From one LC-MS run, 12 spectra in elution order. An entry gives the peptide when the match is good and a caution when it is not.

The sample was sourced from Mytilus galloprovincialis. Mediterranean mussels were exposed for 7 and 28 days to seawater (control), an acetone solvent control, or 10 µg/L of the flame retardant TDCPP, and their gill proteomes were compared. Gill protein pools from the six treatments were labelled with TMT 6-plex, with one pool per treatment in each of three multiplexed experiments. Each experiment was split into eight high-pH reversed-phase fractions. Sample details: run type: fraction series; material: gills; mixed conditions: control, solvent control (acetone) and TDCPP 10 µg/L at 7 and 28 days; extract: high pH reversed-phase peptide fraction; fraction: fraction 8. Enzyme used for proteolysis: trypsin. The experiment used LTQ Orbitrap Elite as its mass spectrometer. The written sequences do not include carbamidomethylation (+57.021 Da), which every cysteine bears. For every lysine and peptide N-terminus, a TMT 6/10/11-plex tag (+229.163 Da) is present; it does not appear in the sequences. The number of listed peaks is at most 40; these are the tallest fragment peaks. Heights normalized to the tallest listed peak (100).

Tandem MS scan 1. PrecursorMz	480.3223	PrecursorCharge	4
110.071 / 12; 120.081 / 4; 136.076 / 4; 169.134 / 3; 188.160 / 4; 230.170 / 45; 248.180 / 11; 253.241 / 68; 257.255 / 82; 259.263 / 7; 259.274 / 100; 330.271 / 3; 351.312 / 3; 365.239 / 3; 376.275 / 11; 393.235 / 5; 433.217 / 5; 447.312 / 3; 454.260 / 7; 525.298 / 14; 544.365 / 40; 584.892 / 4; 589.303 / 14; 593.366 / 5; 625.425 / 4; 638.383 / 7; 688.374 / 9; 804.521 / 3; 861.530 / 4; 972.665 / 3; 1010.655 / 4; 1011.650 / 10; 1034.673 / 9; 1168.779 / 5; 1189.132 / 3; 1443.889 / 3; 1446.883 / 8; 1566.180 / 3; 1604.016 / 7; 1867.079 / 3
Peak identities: immonium Y 136.076; tag ion 230.170; a1 365.239; y1 376.275; b1 393.235; y2 447.312; y3 544.365; y7(2+) 584.892; y5 972.665; y7 1168.779
Match: YKPVAKPAK
Confidence: 90%
Elemental formula: C80[13C]16H160N16[15N]4O19 | Precursor mass error: +0.7 ppm | Share of listed intensity explained: 23% | Cleavages seen: 6 of 8 | Protein: DnaJ homolog subfamily B member 11 (MGAL_10B002755, A0A8B6DP55) | Precursor neutral mass: 1917.260 Da

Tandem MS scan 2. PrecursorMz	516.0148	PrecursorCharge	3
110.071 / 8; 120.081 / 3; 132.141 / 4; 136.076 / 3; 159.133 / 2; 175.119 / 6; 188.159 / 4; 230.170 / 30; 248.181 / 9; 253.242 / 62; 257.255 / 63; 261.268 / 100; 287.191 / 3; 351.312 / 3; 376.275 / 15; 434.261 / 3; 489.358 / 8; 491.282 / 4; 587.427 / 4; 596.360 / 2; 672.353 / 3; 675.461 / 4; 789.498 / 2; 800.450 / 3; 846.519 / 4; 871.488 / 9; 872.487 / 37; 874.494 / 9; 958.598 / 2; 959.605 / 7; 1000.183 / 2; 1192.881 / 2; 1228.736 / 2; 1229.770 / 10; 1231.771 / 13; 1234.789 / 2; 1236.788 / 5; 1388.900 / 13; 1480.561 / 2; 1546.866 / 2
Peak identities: tag ion 230.170; y1 376.275; y2 489.358; b1 587.427; y4 675.461; y5 789.498; y6 846.519; b5 958.598; y7 959.605
Match: KLGNSVLK
Confidence: 90%
Elemental formula: C62[13C]12H131N14[15N]3O17 | Precursor mass error: +0.2 ppm | Share of listed intensity explained: 16% | Cleavages seen: 7 of 7 | Protein: Spectrin beta (MGAL_10B018928, A0A8B6F9T9) | Precursor neutral mass: 1545.023 Da

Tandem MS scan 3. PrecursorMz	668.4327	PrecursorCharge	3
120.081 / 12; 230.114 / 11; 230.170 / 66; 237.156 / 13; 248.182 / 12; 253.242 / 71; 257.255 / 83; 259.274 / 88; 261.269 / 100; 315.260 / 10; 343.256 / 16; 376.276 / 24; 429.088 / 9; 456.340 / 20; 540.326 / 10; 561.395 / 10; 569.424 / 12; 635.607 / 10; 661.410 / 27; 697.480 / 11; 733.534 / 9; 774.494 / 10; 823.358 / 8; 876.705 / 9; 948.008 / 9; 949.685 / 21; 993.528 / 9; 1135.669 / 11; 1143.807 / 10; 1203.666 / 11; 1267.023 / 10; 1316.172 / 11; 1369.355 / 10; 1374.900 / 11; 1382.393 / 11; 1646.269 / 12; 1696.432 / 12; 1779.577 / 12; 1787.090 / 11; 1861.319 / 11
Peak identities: tag ion 230.170; a1 315.260; b1 343.256; y1 376.276; b2 456.340; b3 569.424; b4 697.480; y2 733.534; y10(2+) 774.494
Match: ILLQQSASTVKK
Confidence: 90%
Elemental formula: C82[13C]12H166N19[15N]3O24 | Precursor mass error: +0.2 ppm | Share of listed intensity explained: 21% | Cleavages seen: 6 of 11 | Protein: Succinate-semialdehyde dehydrogenase (MGAL_10B030456, A0A8B6FPV6) | Precursor neutral mass: 2002.276 Da

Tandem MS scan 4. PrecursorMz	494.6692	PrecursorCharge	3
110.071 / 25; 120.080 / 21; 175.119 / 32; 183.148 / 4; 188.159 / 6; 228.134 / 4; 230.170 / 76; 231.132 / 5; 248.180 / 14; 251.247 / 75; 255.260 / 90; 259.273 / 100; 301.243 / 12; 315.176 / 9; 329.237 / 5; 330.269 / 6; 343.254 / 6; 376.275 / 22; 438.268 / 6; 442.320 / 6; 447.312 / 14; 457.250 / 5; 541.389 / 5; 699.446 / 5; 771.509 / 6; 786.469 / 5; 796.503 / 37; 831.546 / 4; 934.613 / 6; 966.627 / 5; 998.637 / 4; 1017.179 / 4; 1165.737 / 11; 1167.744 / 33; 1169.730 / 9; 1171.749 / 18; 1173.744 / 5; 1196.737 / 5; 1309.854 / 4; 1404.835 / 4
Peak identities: y1 175.119; tag ion 230.170; a1 301.243; b1 329.237; y6 699.446; y7 796.503
Match: VKPLLNIAR
Confidence: 90%
Elemental formula: C63[13C]8H126N16[15N]2O15 | Precursor mass error: -0.1 ppm | Share of listed intensity explained: 23% | Cleavages seen: 4 of 8 | Precursor neutral mass: 1480.986 Da

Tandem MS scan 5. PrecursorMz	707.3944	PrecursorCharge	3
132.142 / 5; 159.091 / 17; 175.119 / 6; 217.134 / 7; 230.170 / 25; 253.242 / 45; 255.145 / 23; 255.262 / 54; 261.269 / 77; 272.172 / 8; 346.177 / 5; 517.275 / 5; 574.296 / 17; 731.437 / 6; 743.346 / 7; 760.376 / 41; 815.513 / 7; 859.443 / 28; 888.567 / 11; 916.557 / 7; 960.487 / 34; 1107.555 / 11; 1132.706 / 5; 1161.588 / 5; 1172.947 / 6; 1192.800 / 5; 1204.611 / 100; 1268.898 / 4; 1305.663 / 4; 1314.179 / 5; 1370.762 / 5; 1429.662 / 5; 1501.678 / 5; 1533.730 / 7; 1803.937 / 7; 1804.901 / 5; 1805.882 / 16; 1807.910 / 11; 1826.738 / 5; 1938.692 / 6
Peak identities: immonium W 159.091; y1 175.119; tag ion 230.170; y2-17 255.145; y2 272.172; internal TPF 346.177; y5 517.275; y6 574.296; y7-17 743.346; y7 760.376; b3 815.513; y8 859.443; a4 888.567; b4 916.557; y9 960.487; y10 1107.555; y11 1204.611; y12 1305.663; y14 1533.730
Match: KNNTPFTVWGTGSPR
Confidence: 99%
Elemental formula: C90[13C]8H152N24[15N]2O26 | Precursor mass error: +1.6 ppm | Share of listed intensity explained: 56% | Cleavages seen: 11 of 14 | Protein: GDP-L-fucose synthase (MGAL_10B027456, A0A8B6CCQ1) | Precursor neutral mass: 2119.161 Da

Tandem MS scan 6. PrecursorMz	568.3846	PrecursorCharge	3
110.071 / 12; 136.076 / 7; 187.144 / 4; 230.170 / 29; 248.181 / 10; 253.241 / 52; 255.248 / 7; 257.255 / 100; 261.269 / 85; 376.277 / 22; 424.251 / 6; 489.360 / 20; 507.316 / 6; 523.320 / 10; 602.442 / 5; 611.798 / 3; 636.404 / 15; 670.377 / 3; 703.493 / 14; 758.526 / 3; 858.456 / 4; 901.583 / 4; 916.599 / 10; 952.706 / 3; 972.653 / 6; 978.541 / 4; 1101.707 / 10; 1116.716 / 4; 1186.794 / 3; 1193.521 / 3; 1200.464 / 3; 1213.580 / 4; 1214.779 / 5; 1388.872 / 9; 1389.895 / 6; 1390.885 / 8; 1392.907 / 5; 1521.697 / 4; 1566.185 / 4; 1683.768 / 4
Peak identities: tag ion 230.170; y1 376.277; y2 489.360; y3 602.442; y4 703.493; b5 901.583; y7 916.599; b7 1101.707; y9 1116.716; a8 1186.794; b8 1214.779
Match: KSLGGVTLLK
Confidence: 50%
Lower-ranked matches: KSLGGVTILK (50%)
Precursor neutral mass: 1702.132 Da
Further peaks fit a co-eluting peptide: HGVIPLSTYMK/3 at m/z 568.67, with b2 424.251; y2 507.316; b3 523.320; b4 636.404; y3 670.377; y5 858.456

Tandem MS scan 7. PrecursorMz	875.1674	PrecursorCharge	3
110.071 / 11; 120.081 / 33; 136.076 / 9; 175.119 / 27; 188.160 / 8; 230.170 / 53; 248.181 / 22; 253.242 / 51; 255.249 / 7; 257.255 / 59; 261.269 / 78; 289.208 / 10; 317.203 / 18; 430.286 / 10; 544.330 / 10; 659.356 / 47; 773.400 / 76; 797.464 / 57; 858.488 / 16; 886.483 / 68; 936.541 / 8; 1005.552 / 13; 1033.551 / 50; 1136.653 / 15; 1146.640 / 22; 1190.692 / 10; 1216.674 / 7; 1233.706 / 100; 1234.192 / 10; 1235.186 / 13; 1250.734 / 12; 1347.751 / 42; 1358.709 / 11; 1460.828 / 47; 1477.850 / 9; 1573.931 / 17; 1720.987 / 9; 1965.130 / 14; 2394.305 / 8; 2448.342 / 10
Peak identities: immonium F 120.081; y1 175.119; tag ion 230.170; a1 289.208; b1 317.203; b2 430.286; b3 544.330; b4 659.356; b5 773.400; y7 797.464; a6 858.488; b6 886.483; y8-17 936.541; a7 1005.552; b7 1033.551; y10-17 1136.653; b8 1146.640; b20-17(2+) 1216.674; y11-17 1233.706; y11 1250.734; y12-17 1347.751; y13-17 1460.828; y13 1477.850; y14-17 1573.931; y15-17 1720.987; y17 1965.130
Match: SLNDNLFILNPSLRPALQNVR
Confidence: 99%
Elemental formula: C114[13C]4H196N33[15N]O33 | Precursor mass error: -0.2 ppm | Share of listed intensity explained: 72% | Cleavages seen: 11 of 20 | Precursor neutral mass: 2622.480 Da

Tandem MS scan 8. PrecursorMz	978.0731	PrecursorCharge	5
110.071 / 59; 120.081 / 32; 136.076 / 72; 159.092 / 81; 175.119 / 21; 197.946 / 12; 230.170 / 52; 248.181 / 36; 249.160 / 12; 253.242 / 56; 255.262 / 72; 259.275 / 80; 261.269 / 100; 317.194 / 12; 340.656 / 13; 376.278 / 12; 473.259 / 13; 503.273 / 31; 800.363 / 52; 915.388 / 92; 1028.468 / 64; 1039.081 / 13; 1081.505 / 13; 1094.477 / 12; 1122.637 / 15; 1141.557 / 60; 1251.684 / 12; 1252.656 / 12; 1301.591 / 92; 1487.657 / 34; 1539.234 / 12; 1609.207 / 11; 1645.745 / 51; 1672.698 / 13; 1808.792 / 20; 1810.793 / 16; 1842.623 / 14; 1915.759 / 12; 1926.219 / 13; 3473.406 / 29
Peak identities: immonium H 110.071; immonium F 120.081; immonium Y 136.076; immonium W 159.092; y1 175.119; tag ion 230.170; y3 317.194; b3 473.259; y4 503.273; y6 800.363; y7 915.388; y8 1028.468; y9 1141.557; y10 1301.591; y11 1487.657; y13 1645.745; y14 1808.792
Match: GADYKPGQSFTPGTNQHSWNAVYIYGTWCLIDCHWAAR
Confidence: 90%
Elemental formula: C216[13C]8H319N57[15N]2O61S2 | Precursor mass error: -0.7 ppm | Share of listed intensity explained: 59% | Cleavages seen: 12 of 37 | Protein: Transglutaminase-like domain-containing protein (MGAL_10B086807, A0A8B6H439) | Precursor neutral mass: 4885.329 Da

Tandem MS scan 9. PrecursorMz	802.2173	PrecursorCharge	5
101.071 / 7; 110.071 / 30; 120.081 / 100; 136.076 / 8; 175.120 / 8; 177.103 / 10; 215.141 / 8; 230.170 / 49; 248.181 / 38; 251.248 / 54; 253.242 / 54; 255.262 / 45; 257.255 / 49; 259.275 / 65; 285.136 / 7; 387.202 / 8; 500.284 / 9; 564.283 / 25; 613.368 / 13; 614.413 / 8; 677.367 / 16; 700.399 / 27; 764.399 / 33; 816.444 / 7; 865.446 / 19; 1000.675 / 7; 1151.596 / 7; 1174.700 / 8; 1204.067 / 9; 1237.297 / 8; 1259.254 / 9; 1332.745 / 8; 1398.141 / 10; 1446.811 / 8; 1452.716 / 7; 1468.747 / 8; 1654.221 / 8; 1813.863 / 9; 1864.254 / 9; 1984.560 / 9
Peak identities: immonium Q 101.071; immonium H 110.071; immonium F 120.081; y1 175.120; tag ion 230.170; y3-64 387.202; y4-64 500.284; y4 564.283; y5-64 613.368; y5 677.367; y6-64 700.399; y6 764.399; y7 865.446; b8 1332.745
Match: KLADQCTGLQGFLIFHSFGGGTGSGFTSLLM[Oxidation]ER
Confidence: 60%
Precursor neutral mass: 4006.050 Da

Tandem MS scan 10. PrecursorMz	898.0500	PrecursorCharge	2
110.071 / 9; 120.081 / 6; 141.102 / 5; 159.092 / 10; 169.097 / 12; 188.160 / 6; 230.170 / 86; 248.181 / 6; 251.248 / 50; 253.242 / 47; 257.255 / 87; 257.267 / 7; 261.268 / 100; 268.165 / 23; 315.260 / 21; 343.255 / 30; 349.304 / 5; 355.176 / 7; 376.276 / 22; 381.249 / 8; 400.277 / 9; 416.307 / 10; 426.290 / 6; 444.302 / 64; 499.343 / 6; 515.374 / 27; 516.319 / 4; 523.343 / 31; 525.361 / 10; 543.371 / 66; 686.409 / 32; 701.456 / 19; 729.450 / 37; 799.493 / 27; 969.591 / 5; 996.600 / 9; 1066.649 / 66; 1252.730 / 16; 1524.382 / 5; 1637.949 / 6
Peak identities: immonium F 120.081; internal PA-28 141.102; immonium W 159.092; internal PA 169.097; tag ion 230.170; internal PAV 268.165; a1 315.260; b1 343.255; internal WPA 355.176; y1 376.276; internal PAVL 381.249; a2 416.307; b2-18 426.290; b2 444.302; a3 515.374; y2 523.343; b3-18 525.361; b3 543.371; y3 686.409; a4 701.456; b4 729.450; y4 799.493; y6 969.591; b7 996.600; y7 1066.649; y8 1252.730
Match: LTVWPAVLYFK
Confidence: 99%
Elemental formula: C85[13C]8H141N15[15N]2O18 | Precursor mass error: +0.3 ppm | Share of listed intensity explained: 65% | Cleavages seen: 9 of 10 | Protein: Mitochondria-eating protein C-terminal domain-containing protein (MGAL_10B048980, A0A8B6BW48) | Precursor neutral mass: 1794.085 Da

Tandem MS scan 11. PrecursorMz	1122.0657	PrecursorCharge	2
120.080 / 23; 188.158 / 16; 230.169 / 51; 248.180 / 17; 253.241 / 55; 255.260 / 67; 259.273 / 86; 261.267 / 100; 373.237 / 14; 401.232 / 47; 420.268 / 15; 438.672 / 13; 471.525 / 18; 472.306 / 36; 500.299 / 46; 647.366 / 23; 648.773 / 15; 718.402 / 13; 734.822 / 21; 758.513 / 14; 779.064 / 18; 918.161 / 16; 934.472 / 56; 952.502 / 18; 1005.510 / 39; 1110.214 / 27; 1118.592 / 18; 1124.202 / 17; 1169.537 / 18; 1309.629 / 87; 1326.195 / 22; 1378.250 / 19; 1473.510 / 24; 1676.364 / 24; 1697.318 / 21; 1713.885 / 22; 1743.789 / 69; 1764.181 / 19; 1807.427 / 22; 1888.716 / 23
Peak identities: immonium F 120.080; tag ion 230.169; a2 373.237; b2 401.232; a3 472.306; b3 500.299; b4 647.366; b5 718.402; b7 934.472; b8 1005.510; b9 1118.592; y11 1309.629; y15 1743.789
Match: GNVFATDAILATLMCCTR
Confidence: 90%
Elemental formula: C92[13C]4H160N25[15N]O29S3 | Precursor mass error: +2.6 ppm | Share of listed intensity explained: 41% | Cleavages seen: 7 of 17 | Protein: Eukaryotic translation initiation factor 3 subunit D (MGAL_10B036759, A0A8B6EC57) | Precursor neutral mass: 2242.117 Da

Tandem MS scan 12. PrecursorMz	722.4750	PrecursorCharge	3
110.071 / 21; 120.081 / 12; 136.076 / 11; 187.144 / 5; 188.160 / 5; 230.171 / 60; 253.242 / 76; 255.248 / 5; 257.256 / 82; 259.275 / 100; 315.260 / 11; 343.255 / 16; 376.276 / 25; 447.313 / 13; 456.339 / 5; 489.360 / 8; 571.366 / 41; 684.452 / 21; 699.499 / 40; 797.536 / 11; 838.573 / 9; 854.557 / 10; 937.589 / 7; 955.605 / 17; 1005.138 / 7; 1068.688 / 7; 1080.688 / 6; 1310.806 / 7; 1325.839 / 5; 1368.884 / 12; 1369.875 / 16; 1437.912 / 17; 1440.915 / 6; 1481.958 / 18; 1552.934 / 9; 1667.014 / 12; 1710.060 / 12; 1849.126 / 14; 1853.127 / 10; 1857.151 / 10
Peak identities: tag ion 230.171; a1 315.260; b1 343.255; y1 376.276; b2 456.339; y2 489.360; b3 571.366; b4 684.452; y4 699.499; b5 797.536; y5-17 838.573; b6 854.557; b7-18 937.589; b7 955.605; b8 1068.688; b10 1310.806; y10 1368.884; y10 iso1 1369.875; y11 1481.958
Match: LLDILGTLLERPLIK
Confidence: 99%
Elemental formula: C96[13C]8H183N21[15N]2O25 | Precursor mass error: +3.1 ppm | Share of listed intensity explained: 44% | Cleavages seen: 12 of 14 | Protein: Dynein heavy chain, axonemal (MGAL_10B063050, A0A8B6DPS1) | Precursor neutral mass: 2164.403 Da